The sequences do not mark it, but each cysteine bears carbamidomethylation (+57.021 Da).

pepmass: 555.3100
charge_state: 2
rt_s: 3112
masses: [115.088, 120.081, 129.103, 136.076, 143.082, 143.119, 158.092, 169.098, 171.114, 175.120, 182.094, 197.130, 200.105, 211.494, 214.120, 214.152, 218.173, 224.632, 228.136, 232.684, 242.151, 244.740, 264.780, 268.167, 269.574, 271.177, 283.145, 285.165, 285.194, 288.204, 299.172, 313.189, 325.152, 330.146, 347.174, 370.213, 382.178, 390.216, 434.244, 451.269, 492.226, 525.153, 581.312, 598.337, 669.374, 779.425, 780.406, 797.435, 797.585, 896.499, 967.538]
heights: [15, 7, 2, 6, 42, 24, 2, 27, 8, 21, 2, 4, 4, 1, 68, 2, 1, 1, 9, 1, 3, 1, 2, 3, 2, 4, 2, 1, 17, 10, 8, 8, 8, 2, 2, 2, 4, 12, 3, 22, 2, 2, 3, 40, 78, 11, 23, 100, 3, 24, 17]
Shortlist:
#1 AAAVQAFYLR - high, 99%
Monoisotopic mass: 1108.6029 Da; Mass error: +2.3 ppm; Explained intensity: 86%; Protein: Protein ecdysoneless homolog (ECD, O95905); Protein's organism: Homo sapiens
Annotation: a2 115.088; F immonium 120.081; Y immonium 136.076; b2 143.082; AV-CO internal 143.119; y1-NH3 158.092; AV internal 171.114; y1 175.120; QA internal 200.105; b3 214.120; VQ internal 228.136; AAV internal 242.151; y2-NH3 271.177; a4 285.194; y2 288.204; AVQ internal 299.172; b4 313.189; QAF internal 347.174; AAVQ internal 370.213; AFY internal 382.178; y3-NH3 434.244; y3 451.269; y4-NH3 581.312; y4 598.337; y5 669.374; y6-NH3 780.406; y6 797.435; y7 896.499; y8 967.538

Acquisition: Sample source (organism): Homo sapiens. Frag. method: HCD.